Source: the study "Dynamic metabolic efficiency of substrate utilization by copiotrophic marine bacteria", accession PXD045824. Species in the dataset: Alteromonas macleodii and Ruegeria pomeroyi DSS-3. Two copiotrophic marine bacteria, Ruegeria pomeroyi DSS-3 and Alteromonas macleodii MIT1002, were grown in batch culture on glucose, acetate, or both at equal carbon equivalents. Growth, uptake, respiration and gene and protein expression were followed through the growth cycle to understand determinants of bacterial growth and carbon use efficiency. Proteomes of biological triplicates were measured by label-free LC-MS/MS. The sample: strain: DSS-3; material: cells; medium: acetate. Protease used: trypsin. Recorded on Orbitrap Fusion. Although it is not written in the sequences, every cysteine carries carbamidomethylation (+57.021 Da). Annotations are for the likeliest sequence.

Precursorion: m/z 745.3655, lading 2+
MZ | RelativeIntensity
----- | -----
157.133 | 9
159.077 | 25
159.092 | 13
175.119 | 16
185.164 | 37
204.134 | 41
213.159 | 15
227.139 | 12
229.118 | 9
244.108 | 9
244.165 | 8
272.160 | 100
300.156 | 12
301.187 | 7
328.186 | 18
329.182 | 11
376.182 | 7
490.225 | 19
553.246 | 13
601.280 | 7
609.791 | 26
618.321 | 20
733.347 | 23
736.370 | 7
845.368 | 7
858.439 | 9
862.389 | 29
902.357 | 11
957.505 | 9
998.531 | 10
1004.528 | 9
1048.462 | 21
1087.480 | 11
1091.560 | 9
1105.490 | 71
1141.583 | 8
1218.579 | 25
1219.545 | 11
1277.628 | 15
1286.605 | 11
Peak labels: 159.077 (b2), 159.092 (immonium W), 204.134 (y2), 244.108 (int GW), 244.165 (a3), 272.160 (b3), 376.182 (y4), 490.225 (y5), 553.246 (y10 2+), 601.280 (y11-NH3 2+), 609.791 (y11 2+), 618.321 (y6), 733.347 (y7), 845.368 (y8-NH3), 862.389 (y8), 1048.462 (y9), 1087.480 (y10-H2O), 1105.490 (y10), 1218.579 (y11), 1286.605 (b12)
Sequence: TGLLGWEDKNGDGK
P(correct): 0.99
Competing matches: n/a
Modifications: none
Theoretical neutral mass: 1488.7209 Da
Precursor mass error: -3.0 ppm
Cleavages seen: 10 of 13
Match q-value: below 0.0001
Source protein: Sodium/solute symporter family protein (SPO1810, Q5LSF8)
Protein positions: 340-353
Precursor neutral mass: 1488.716 Da
Residues the ladder does not order: T1-G2, G11-D12, G13-K14